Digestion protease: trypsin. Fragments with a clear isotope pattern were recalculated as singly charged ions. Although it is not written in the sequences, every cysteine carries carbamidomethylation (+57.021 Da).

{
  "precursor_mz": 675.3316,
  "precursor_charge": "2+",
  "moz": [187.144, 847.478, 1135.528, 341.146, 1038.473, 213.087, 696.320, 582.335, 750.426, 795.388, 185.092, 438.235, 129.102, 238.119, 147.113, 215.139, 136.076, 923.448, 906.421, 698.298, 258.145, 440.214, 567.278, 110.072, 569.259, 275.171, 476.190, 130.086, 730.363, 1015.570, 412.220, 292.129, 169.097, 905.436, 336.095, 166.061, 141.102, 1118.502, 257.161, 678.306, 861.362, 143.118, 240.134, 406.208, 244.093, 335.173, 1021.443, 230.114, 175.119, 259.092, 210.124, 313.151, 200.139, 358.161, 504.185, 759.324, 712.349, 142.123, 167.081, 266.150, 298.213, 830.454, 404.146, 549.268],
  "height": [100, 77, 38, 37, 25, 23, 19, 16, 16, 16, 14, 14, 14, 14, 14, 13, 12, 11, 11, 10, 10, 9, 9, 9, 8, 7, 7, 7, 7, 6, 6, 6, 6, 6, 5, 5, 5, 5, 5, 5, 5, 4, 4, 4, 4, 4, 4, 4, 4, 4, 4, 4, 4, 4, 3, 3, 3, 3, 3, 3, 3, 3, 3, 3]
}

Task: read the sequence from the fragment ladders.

From precursor m/z 675.3316 and charge 2+, the neutral mass comes to 1348.649 Da.

y ions in order from the C-terminus, measured from water plus a proton (19.018):
y1 147.113: +128.095 = K
y2 275.171: +128.058 = Q
y3 438.235: +163.064 = Y
y4 567.278: +129.043 = E
y5 696.320: +129.042 = E
y6 795.388: +99.068 = V
y7 923.448: +128.060 = Q
y8 1038.473: +115.025 = D
y9 1135.528: +97.055 = P
Going from the last y ion to the whole peptide (MH+): 214.13 = a gap consistent with L/I + T

From these steps alone: <214.13>PDQVEEYQK.

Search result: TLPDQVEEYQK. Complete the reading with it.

214.13 Da is TL, whose residues add up to 214.132.
The whole peptide comes to 1348.651 Da, against 1348.649 measured.

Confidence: 99%
Peak labels: 147.113 y1+ | 275.171 y2+ | 438.235 y3+ | 567.278 y4+ | 696.320 y5+ | 795.388 y6+ | 923.448 y7+ | 1038.473 y8+ | 1135.528 y9+ | 215.139 b2+ | 129.102 y1-H2O+ | 130.086 y1-NH3+ | 257.161 y2-H2O+ | 258.145 y2-NH3+ | 549.268 y4-H2O+ | 678.306 y5-H2O+ | 905.436 y7-H2O+ | 906.421 y7-NH3+ | 1021.443 y8-NH3+ | 1118.502 y9-NH3+ | 187.144 a2+ | 185.092 internal-PD-CO | 213.087 internal-PD | 244.093 internal-DQ | 259.092 internal-EE | 292.129 internal-YQ | 341.146 internal-PDQ | 358.161 internal-VEE | 440.214 internal-PDQV | 569.259 internal-PDQVE | 698.298 internal-PDQVEE | 136.076 imm. Y